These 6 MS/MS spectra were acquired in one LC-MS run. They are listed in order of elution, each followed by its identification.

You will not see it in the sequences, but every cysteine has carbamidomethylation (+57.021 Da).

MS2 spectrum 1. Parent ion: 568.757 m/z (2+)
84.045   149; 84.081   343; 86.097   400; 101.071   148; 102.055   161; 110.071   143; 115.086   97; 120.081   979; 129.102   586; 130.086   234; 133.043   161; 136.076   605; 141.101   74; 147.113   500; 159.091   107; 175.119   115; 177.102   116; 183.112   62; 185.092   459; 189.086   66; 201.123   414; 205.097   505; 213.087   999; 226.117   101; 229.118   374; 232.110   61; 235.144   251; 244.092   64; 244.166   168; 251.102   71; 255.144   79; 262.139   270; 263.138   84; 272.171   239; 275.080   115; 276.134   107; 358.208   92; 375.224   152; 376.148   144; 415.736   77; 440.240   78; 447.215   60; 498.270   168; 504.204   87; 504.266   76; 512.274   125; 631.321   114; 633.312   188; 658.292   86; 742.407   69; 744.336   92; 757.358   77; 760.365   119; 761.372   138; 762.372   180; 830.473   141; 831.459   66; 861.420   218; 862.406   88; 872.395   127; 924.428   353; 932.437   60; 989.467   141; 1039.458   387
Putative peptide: PDYQEELDK, probability 99%
Calculated mass: 1135.5033 Da; From protein: DNA replication licensing factor MCM7 (MCM7, A7SEF9)
What each peak is:
  84.05 immonium E-H2O
  84.08 immonium K-NH3
  86.10 immonium L/I
  101.07 immonium Q
  102.06 immonium E
  129.10 y(1)-H2O
  130.09 y(1)-NH3
  136.08 immonium Y
  147.11 y(1)
  185.09 a(2)
  213.09 b(2)
  262.14 y(2)
  375.22 y(3)
  376.15 b(3)
  504.20 b(4)
  504.27 y(4)
  633.31 y(5)
  744.34 y(6)-NH3
  761.37 y(6)
  924.43 y(7)
  1039.46 y(8)

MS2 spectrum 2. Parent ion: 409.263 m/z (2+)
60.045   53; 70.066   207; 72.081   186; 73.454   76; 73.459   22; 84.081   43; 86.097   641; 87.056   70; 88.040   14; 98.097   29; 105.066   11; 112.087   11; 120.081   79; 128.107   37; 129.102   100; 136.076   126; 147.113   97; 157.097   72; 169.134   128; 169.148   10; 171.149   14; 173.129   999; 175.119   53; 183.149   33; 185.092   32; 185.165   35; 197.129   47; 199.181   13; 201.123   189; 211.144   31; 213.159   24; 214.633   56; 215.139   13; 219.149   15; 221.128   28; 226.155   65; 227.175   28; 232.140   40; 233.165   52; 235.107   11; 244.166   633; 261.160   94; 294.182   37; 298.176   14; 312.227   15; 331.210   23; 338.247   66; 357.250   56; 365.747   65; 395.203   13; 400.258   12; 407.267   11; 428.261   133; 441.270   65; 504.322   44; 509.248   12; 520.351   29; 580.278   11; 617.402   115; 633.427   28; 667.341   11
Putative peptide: SILFIPK, probability 99%
Calculated mass: 816.5109 Da; From protein: Xaa-Pro dipeptidase (NEMVEDRAFT_v1g236342, A7RHF5)
What each peak is:
  60.05 a(1)
  70.07 immonium P
  84.08 immonium K-NH3
  86.10 immonium L/I
  120.08 immonium F
  129.10 y(1)-H2O
  147.11 y(1)
  173.13 a(2)
  183.15 int(IP-CO)
  199.18 int(IL-CO)
  201.12 b(2)
  211.14 int(IP)
  226.16 y(2)-H2O
  227.18 int(IL)
  233.17 int(LF-CO)
  244.17 y(2)
  261.16 int(LF)
  357.25 y(3)
  365.75 y(6)++
  400.26 prec-H2O++
  504.32 y(4)
  617.40 y(5)

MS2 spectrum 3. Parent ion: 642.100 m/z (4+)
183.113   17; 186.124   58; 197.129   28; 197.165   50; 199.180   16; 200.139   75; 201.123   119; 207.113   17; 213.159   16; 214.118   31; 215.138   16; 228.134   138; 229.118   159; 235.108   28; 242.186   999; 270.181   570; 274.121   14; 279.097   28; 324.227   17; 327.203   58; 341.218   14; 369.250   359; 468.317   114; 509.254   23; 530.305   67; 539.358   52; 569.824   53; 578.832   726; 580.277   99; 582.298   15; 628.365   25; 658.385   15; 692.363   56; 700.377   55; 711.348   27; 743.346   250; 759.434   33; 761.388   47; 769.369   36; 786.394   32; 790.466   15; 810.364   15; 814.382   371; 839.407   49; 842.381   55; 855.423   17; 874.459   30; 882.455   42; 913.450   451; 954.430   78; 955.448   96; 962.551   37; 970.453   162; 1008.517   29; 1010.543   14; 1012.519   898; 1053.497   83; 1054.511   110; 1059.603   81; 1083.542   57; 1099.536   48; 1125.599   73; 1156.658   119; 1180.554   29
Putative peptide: VKETAYYDILNVPPTATATEIKK, probability 90%
Calculated mass: 2564.3738 Da; From protein: DnaJ homolog subfamily A member 1 (NEMVEDRAFT_v1g241689, A7RZ26)
What each peak is:
  530.31 y(10)++
  569.82 y(11)-H2O++
  578.83 y(11)++
  628.37 y(12)++
  692.36 b(6)
  790.47 y(7)
  855.42 b(7)
  962.55 y(9)
  970.45 b(8)
  1010.54 y(18)-NH3++
  1059.60 y(10)
  1083.54 b(9)
  1156.66 y(11)

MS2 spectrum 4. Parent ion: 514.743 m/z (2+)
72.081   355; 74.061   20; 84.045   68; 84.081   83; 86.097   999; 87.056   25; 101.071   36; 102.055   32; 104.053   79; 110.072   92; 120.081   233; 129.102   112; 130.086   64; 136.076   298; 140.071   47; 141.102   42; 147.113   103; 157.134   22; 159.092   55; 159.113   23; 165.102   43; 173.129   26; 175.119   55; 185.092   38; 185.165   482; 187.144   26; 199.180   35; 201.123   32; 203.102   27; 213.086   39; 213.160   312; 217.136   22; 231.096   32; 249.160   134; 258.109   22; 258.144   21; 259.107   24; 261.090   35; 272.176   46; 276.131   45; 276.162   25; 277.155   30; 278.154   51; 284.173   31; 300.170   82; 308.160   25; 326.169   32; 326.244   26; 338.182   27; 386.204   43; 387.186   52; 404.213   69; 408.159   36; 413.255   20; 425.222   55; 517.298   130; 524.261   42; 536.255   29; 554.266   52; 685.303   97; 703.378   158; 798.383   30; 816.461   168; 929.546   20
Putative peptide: ETIMEFMK, probability 99%
Calculated mass: 1027.4718 Da; From protein: Mitochondrial-processing peptidase subunit alpha (NEMVEDRAFT_v1g11103, A7SBN5)
What each peak is:
  74.06 immonium T
  84.05 immonium E-H2O
  84.08 immonium K-NH3
  86.10 immonium L/I
  102.06 a(1)
  104.05 immonium M
  120.08 immonium F
  129.10 y(1)-H2O
  130.09 y(1)-NH3
  147.11 y(1)
  203.10 a(2)
  213.09 b(2)-H2O
  231.10 b(2)
  278.15 y(2)
  326.17 b(3)-H2O
  408.16 int(MEF)
  425.22 y(3)
  536.26 y(4)-H2O
  554.27 y(4)
  685.30 y(5)
  798.38 y(6)

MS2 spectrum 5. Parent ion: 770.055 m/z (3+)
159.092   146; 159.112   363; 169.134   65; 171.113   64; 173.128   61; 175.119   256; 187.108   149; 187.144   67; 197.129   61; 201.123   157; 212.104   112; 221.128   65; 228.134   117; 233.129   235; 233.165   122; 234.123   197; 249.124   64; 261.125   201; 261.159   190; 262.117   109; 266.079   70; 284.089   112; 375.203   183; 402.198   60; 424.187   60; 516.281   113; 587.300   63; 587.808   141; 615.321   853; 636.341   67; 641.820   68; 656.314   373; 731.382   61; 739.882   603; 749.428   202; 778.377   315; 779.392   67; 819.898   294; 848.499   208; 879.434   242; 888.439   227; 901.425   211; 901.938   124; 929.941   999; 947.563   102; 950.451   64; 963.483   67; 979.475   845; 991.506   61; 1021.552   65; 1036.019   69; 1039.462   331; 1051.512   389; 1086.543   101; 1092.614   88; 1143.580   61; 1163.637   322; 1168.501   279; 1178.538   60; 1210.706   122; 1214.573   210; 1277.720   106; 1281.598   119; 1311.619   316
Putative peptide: SSGVALSIAAGLLECTYPNTGAR, probability 90%
Calculated mass: 2307.1529 Da; From protein: Protein transport protein SEC23 (NEMVEDRAFT_v1g187740, A7SB00)
What each peak is:
  175.12 y(1)
  228.13 int(GVA)
  402.20 b(5)
  615.32 y(6)
  778.38 y(7)
  879.43 y(8)
  888.44 y(17)-H2O++
  1039.46 y(9)
  1168.50 y(10)
  1281.60 y(11)

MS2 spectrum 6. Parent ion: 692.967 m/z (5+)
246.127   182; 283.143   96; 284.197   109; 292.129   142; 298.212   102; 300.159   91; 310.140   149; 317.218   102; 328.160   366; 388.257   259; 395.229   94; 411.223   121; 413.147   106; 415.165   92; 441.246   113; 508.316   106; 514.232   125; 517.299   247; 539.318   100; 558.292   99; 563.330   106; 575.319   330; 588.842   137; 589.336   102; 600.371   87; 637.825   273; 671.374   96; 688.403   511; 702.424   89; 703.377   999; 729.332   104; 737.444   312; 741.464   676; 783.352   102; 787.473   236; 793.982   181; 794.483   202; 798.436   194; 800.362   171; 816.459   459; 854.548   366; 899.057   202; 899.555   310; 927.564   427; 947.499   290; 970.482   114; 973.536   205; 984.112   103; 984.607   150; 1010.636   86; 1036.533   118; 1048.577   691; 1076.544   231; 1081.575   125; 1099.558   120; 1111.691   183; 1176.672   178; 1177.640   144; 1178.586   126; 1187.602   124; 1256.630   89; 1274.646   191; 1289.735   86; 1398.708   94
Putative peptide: LGLYNLVGEISDVGTTKP[+15.9949]IAEPTEMLWEAGIK, probability 90%
Calculated mass: 3459.7847 Da; From protein: Amidohydrolase 3 domain-containing protein (NEMVEDRAFT_v1g237634, A7T0L2)
What each peak is:
  284.20 b(3)
  317.22 y(3)
  388.26 y(4)
  411.22 int(IAEP)
  517.30 y(5)
  637.83 y(11)++
  703.38 y(6)
  816.46 y(7)
  947.50 y(8)
  1076.54 y(9)

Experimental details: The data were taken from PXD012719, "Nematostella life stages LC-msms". Sample from Nematostella vectensis. The proteins were cleaved with trypsin. Note that the data were acquired on Q Exactive with HCD fragmentation.